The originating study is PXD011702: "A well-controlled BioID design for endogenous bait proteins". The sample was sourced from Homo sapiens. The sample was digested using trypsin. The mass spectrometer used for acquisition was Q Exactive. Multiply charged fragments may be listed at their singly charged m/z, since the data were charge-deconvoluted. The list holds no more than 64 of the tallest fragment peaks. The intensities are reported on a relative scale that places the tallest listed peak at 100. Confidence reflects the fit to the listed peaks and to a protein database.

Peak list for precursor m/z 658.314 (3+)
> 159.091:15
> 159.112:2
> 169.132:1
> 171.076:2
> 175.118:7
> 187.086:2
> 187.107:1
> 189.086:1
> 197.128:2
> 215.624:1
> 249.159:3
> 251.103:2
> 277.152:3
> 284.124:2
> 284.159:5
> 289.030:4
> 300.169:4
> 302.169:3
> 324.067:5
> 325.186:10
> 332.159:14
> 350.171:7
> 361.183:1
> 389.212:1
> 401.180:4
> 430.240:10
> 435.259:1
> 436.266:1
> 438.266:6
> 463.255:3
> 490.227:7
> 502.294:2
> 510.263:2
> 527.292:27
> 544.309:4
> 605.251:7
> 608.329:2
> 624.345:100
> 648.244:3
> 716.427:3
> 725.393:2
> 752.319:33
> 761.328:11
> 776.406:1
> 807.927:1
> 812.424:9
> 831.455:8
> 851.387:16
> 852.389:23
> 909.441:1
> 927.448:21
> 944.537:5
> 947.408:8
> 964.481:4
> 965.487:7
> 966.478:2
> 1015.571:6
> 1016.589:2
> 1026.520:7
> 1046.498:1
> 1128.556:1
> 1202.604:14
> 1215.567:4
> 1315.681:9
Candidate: TC(+119.00)PVQLWVDSTPPPGTR (0.90)
Modified residues: cysteinylation on C2 | Calculated monoisotopic mass: 1971.9183 Da | Share of listed intensity explained: 53% | Bonds covered: 11 of 16 | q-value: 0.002 | From protein: Cellular tumor antigen p53 (TP53, P04637) | Position in protein: 140-156
Assigned peaks:
ion	m/z
imm. W	159.091
PV-CO internal	169.132
ST-H2O internal	171.076
y1	175.118
ST internal	189.086
PV internal	197.128
y4++	215.624
LW internal	300.169
b2	324.067
PVQ internal	325.186
WVD internal	401.180
y4	430.240
y5-NH3	510.263
y5	527.292
y6	624.345
b5	648.244
y7	725.393
b6	761.328
y8	812.424
y9-H2O	909.441
y9	927.448
b7	947.408
y10	1026.520